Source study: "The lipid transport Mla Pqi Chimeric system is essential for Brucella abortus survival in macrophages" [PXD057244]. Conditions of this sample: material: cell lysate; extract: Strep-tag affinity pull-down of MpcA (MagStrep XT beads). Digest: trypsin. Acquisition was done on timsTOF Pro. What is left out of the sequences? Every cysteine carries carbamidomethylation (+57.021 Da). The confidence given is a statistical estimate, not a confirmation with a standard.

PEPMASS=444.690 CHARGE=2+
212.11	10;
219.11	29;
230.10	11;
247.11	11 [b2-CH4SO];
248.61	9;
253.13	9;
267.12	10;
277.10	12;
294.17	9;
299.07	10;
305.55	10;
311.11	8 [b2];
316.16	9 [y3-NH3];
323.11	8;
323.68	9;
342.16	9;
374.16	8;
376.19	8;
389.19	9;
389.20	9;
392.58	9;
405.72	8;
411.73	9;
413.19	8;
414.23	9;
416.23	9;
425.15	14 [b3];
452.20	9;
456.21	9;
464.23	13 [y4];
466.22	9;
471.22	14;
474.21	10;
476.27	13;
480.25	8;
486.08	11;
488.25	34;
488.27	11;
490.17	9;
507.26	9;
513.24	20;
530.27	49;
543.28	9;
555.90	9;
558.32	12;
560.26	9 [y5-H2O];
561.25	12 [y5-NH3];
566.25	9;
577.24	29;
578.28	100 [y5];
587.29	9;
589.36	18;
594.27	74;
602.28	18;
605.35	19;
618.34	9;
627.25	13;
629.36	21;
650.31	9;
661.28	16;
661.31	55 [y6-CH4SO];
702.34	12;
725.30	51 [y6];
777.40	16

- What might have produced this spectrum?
  1. YM[Oxidation]NMTGR | 95%
Further peaks fit a co-eluting peptide: DGKLEISK/2 at m/z 445.25, with 414.23: b4; 476.27: y4; 543.28: b5; 589.36: y5